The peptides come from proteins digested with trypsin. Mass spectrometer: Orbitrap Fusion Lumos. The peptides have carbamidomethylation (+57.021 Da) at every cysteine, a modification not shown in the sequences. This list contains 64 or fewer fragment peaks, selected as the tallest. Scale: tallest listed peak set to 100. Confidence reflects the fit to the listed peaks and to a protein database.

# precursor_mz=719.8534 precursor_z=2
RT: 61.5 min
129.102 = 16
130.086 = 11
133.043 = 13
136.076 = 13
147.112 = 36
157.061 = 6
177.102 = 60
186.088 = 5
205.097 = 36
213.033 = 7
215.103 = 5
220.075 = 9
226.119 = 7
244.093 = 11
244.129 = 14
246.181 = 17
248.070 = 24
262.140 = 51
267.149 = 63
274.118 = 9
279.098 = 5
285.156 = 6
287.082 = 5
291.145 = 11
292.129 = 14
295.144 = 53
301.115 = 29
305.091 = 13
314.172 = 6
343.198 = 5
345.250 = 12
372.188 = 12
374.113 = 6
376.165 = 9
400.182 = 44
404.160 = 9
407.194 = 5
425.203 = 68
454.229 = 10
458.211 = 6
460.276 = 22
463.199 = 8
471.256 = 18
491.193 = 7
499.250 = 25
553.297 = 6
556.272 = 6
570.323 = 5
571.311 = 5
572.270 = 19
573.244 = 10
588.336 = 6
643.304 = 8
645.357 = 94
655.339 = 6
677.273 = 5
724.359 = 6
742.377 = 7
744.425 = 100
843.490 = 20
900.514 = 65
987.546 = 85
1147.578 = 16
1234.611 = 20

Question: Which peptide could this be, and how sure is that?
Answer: GFSCSGVVGQDVVK
Certainty: secure, 99%
Also possible: n/a

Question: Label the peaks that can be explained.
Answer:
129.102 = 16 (y1-H2O)
130.086 = 11 (y1-NH3)
133.043 = 13 (C(cam) immonium)
136.076 = 13 (?)
147.112 = 36 (y1)
157.061 = 6 (?)
177.102 = 60 (a2)
186.088 = 5 (GQ internal)
205.097 = 36 (b2)
213.033 = 7 (?)
215.103 = 5 (DV internal)
220.075 = 9 (SC-CO internal)
226.119 = 7 (SGV-H2O internal)
244.093 = 11 (QD internal)
244.129 = 14 (SGV internal)
246.181 = 17 (y2)
248.070 = 24 (SC internal)
262.140 = 51 (?)
267.149 = 63 (?)
274.118 = 9 (b3-H2O)
279.098 = 5 (?)
285.156 = 6 (VGQ internal)
287.082 = 5 (CSG-H2O internal)
291.145 = 11 (?)
292.129 = 14 (b3)
295.144 = 53 (?)
301.115 = 29 (GQD internal)
305.091 = 13 (CSG internal)
314.172 = 6 (DVV internal)
343.198 = 5 (SGVV internal)
345.250 = 12 (y3)
372.188 = 12 (?)
374.113 = 6 (?)
376.165 = 9 (?)
400.182 = 44 (VGQD internal)
404.160 = 9 (CSGV internal)
407.194 = 5 (?)
425.203 = 68 (?)
454.229 = 10 (?)
458.211 = 6 (?)
460.276 = 22 (y4)
463.199 = 8 (?)
471.256 = 18 (?)
491.193 = 7 (?)
499.250 = 25 (?)
553.297 = 6 (?)
556.272 = 6 (?)
570.323 = 5 (y5-H2O)
571.311 = 5 (y5-NH3)
572.270 = 19 (?)
573.244 = 10 (?)
588.336 = 6 (y5)
643.304 = 8 (?)
645.357 = 94 (y6)
655.339 = 6 (?)
677.273 = 5 (b7-H2O)
724.359 = 6 (?)
742.377 = 7 (?)
744.425 = 100 (y7)
843.490 = 20 (y8)
900.514 = 65 (y9)
987.546 = 85 (y10)
1147.578 = 16 (y11)
1234.611 = 20 (y12)

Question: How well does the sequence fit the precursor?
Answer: With a calculated m/z of 719.8534, the error comes to 0.0 ppm.